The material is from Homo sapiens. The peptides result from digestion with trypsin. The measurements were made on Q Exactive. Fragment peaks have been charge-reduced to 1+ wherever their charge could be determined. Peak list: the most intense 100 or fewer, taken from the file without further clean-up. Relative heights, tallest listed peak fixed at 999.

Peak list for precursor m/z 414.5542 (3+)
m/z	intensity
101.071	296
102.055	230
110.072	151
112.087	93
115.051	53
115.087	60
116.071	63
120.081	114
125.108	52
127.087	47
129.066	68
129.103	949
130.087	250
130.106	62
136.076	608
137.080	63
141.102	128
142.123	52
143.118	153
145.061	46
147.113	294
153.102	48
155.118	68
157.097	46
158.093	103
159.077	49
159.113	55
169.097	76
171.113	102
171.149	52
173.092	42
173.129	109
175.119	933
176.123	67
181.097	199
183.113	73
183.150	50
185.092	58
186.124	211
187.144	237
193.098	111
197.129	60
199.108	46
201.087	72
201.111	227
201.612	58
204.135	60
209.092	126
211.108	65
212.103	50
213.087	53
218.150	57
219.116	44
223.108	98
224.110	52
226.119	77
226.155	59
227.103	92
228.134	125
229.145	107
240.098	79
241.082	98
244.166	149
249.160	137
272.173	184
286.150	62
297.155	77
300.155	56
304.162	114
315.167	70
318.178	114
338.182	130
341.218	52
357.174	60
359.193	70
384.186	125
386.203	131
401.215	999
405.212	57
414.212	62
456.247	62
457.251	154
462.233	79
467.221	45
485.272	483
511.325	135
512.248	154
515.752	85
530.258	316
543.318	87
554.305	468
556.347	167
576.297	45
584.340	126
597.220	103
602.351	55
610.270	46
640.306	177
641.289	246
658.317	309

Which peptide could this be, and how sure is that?
GKEAVVQEPER
Posterior probability: 0.99
Alternatives: none in contention

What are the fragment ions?
101.07 immonium Q, 102.06 immonium E, 112.09 immonium R-NH3, 158.09 y1-NH3, 169.10 b2-NH3, 175.12 y1, 176.12 y1 iso1, 185.09 b4-NH3 2+, 186.12 b2, 201.11 y3 2+, 201.61 y3 2+ iso1, 286.15 y2-H2O, 297.16 b3-H2O, 300.16 int. EAV, 304.16 y2, 315.17 b3, 384.19 y3-NH3, 386.20 b4, 401.22 y3, 456.25 int. VVQE, 485.27 b5, 512.25 y4-H2O, 530.26 y4, 556.35 a6, 584.34 b6, 640.31 y5-H2O, 641.29 y5-NH3, 658.32 y5